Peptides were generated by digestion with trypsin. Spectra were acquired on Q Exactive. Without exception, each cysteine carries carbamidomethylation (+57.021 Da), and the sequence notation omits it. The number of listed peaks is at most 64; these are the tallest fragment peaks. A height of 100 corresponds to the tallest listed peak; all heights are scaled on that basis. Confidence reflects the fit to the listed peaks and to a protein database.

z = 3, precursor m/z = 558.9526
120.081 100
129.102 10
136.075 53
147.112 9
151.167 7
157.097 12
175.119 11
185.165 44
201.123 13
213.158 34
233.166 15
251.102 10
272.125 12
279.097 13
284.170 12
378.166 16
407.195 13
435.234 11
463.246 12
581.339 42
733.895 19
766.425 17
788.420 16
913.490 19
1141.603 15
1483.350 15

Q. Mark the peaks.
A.
- y(1) +K, 147.112
- y(2) +H, 284.170
- y(5) +PSI, 581.339
- y(7) +AN, 766.425
- y(8) +F, 913.490
- y(10) +DI, 1141.603
- b(2) +VG, 157.097
- b(3) +D, 272.125
- a(2), 129.102
- internal-SI, 201.123
- internal-DY-CO, 251.102
- internal-DY, 279.097
- internal-DYV, 378.166
- internal-PSIH, 435.234
- F immonium, 120.081
- Y immonium, 136.075

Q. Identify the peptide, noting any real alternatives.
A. VGDYVDIFANPSIHK
Probability correct: 99%
Lower-ranked matches: none in contention

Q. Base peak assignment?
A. At m/z 120.081: F immonium, corresponding to the immonium ion of phenylalanine.

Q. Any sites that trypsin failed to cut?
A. The peptide contains none.